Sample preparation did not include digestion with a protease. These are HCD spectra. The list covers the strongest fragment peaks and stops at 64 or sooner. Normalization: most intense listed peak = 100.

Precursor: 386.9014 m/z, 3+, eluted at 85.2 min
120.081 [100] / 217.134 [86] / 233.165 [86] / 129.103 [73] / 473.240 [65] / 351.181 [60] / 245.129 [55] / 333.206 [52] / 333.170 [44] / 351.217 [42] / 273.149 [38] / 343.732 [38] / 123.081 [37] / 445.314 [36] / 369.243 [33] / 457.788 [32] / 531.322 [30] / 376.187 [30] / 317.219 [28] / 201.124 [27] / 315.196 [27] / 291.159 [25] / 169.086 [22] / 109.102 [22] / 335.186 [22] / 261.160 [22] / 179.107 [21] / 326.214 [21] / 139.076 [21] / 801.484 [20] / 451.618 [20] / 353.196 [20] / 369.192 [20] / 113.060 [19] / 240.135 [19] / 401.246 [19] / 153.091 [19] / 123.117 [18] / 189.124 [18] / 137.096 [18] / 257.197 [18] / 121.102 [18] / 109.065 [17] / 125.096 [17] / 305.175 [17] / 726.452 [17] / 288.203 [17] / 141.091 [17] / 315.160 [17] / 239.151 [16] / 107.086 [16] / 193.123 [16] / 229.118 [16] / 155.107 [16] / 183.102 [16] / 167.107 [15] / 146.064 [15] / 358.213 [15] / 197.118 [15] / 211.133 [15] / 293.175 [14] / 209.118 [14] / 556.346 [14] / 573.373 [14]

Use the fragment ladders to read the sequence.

Precursor record: m/z 386.9014 | charge 3+ | neutral mass 1157.682 Da.

y series | from C-terminus | start H2O + H+ (19.018):
y2 189.124: +170.106 = a gap (could be A + V, or G + L/I, in either order)
y3 317.219: +128.095 = K
y4 445.314: +128.095 = K
y5 573.373: +128.059 = Q
y7 801.484: +228.111 = a gap (could be D + L/I, or E + V, or M + P, in either order)
From the last y ion to the intact peptide (MH+): 357.21 = an unassigned stretch

In the b series, reading runs from the N-terminus and begins at a proton (1.007):
b2 245.129: +244.122 = a gap (could be F + P, or L/I + M, in either order)
b3 358.213: +113.084 = L/I
b4 473.240: +115.027 = D

b 473.240 plus y 573.373 differs from the neutral mass plus two protons by 113.08 = L/I

Putting the steps together: <gap 244.122>LDLQKK<gap 170.106>. This is not a full sequence. L is written for L/I.

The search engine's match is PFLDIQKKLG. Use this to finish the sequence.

The gap of 244.122 is PF, calculated 244.121.
The gap of 170.106 is LG, calculated 170.106.
The peptide's calculated mass is 1157.681 Da.

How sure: high
Ions assigned:
120.081 → immonium F
189.124 → y2
217.134 → a2
245.129 → b2
317.219 → y3
343.732 → y6++
358.213 → b3
376.187 → FLD internal
401.246 → y7++
445.314 → y4
457.788 → y8++
473.240 → b4
531.322 → y9++
556.346 → y5-NH3
573.373 → y5
801.484 → y7